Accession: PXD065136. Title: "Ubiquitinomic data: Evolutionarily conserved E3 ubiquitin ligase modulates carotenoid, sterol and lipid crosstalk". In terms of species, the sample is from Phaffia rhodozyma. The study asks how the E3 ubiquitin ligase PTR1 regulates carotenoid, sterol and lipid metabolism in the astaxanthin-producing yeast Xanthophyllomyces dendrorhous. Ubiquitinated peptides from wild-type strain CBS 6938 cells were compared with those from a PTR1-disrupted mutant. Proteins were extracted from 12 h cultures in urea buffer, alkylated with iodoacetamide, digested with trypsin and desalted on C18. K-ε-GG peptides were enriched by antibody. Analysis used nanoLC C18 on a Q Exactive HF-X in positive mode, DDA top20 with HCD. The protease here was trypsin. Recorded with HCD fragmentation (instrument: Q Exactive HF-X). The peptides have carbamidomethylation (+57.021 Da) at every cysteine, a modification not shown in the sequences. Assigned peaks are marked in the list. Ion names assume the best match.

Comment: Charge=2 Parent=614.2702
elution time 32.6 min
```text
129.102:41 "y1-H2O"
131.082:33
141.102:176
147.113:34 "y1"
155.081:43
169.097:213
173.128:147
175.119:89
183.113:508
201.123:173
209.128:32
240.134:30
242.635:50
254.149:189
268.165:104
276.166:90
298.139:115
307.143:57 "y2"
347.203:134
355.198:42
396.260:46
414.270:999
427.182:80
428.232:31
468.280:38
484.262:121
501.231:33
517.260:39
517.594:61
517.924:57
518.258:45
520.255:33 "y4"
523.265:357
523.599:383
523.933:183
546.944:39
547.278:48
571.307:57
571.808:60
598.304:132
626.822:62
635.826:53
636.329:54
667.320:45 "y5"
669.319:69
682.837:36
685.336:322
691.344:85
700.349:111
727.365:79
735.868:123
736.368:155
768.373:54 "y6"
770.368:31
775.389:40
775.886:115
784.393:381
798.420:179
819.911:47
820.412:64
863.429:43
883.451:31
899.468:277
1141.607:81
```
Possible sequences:
* ESNETFNVCK | fairly high, 90%
Calculated monoisotopic mass: 1226.5238 Da | Error: +1.7 ppm | Backbone bonds with an ion: 5 of 9 | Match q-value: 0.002 | Protein: Triosephosphate isomerase (A0A0F7SU72) | Neutral mass: 1226.526 Da | Order not shown by the fragments: E1-E4, N7-V8